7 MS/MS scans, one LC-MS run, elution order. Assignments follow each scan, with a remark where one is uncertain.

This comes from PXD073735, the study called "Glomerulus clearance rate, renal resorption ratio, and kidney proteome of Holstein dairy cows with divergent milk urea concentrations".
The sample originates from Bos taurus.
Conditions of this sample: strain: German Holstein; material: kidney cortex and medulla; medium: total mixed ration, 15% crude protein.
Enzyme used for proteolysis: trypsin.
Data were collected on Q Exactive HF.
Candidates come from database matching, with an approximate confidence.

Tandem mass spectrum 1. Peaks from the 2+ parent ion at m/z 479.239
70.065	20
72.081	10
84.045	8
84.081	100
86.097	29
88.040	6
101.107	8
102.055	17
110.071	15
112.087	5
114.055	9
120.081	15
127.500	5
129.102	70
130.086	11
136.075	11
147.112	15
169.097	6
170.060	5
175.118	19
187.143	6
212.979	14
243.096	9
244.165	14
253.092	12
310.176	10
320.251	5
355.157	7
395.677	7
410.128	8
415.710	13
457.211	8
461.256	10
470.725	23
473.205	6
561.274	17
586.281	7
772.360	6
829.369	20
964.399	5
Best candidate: KGADIM(+31.99)YK
Certainty: 90%
Assignments:
84.081: K-NH3 immonium
129.102: y1-H2O
86.097: L/I immonium
470.725: prec-NH3²⁺
829.369: y7
147.112: y1
136.075: Y immonium
130.086: y1-NH3
310.176: y2
101.107: a1
586.281: y4
355.157: b4-NH3
772.360: y6
88.040: D immonium
169.097: b2-NH3
473.205: y3

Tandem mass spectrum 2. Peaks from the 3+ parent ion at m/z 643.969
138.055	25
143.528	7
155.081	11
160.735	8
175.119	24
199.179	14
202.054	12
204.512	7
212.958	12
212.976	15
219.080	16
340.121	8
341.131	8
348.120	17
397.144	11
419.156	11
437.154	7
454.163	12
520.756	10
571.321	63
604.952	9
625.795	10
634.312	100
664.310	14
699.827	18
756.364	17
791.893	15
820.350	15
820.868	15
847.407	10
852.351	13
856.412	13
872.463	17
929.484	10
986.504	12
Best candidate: AM(+15.99)EALASAEKSC(+47.98)EEKLR
Certainty: 35%
Alternative assignments: anything else (prob. 65%)
Assignments:
175.119: y1
699.827: y12²⁺
756.364: y13²⁺
348.120: b3
219.080: b2
791.893: y14²⁺
664.310: y11²⁺
856.412: y15²⁺
419.156: b4
155.081: b2-CH4SO
520.756: y8²⁺
847.407: y15-H2O²⁺

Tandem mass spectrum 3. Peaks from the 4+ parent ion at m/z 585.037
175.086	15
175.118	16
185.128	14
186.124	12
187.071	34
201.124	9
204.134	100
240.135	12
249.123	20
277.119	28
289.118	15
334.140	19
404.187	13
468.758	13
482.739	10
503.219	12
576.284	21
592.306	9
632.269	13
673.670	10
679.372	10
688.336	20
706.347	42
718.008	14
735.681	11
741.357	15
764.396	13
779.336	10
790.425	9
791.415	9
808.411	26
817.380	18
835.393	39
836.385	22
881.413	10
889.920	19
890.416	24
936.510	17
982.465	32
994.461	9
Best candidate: no confident match

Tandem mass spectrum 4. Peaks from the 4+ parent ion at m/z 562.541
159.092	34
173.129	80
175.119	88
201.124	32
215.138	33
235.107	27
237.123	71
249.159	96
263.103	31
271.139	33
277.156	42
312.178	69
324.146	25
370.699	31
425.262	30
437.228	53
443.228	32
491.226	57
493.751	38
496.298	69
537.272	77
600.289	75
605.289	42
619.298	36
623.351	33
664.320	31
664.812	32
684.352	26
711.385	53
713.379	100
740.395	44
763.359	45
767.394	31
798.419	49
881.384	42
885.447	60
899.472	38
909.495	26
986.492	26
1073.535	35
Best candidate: YLWHIPVTYSTSSSQAIHR as its M+1 isotope
Certainty: 99%
Assignments:
713.379: b5
249.159: a2
175.119: y1
173.129: int(VT-CO)
537.272: y10²⁺
600.289: b4
312.178: y2
496.298: y4
885.447: y8
437.228: int(LWH)
711.385: y6
798.419: y7
277.156: b2
493.751: y9²⁺
1073.535: y10
159.092: W immonium
443.228: y8²⁺
201.124: int(VT)
767.394: y14²⁺
425.262: y3
986.492: y9
909.495: b7
324.146: int(WH)

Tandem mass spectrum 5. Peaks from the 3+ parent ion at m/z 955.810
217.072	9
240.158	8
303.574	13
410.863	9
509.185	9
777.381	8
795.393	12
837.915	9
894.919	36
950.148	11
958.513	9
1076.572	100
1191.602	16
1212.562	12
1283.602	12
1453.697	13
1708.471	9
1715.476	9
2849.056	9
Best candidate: KGSIYSLNEGYAKDFDPALTEYVQR as its M+1 isotope
Certainty: 60%
Alternative assignments: anything else (prob. 40%)
Assignments:
1076.572: y9
894.919: b16²⁺
1191.602: y10
1453.697: y12
1283.602: b12
795.393: y6
777.381: y6-H2O

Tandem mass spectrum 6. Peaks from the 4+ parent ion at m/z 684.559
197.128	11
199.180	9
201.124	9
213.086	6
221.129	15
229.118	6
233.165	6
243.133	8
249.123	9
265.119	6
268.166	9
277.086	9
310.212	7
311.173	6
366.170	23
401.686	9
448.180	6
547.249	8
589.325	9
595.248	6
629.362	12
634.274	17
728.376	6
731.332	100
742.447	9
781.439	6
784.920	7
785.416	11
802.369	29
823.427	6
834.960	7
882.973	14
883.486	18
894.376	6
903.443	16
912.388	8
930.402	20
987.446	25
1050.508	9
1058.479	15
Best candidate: FGQDFSTFLEAGVEM(+15.99)AGQAPSQEDR as its M+2 isotope
Certainty: 90%
Assignments:
731.332: y6
802.369: y7
987.446: y9
366.170: y6²⁺
930.402: b8
634.274: y5
1058.479: y10
221.129: int(TF-CO)
249.123: int(TF)
201.124: int(VE-CO)
401.686: y7²⁺
277.086: int(EM(+15.99))
912.388: b8-H2O
243.133: int(LE)
547.249: y4
265.119: y4-H2O²⁺
448.180: b4
229.118: int(VE)
595.248: b5

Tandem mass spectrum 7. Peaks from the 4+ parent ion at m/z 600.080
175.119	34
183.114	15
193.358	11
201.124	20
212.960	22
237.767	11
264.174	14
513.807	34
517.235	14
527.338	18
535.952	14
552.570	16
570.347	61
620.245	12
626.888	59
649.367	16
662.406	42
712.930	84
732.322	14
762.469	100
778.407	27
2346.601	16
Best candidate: DGPSAGC(+71.04)TIVTALLSLALDRPVR as its M+1 isotope
Certainty: 90%
Assignments:
762.469: y14²⁺
712.930: y13²⁺
570.347: y10²⁺
626.888: y11²⁺
662.406: y12²⁺
175.119: y1
513.807: y9²⁺
201.124: int(VT)
527.338: y4
183.114: int(VT-H2O)
264.174: y4²⁺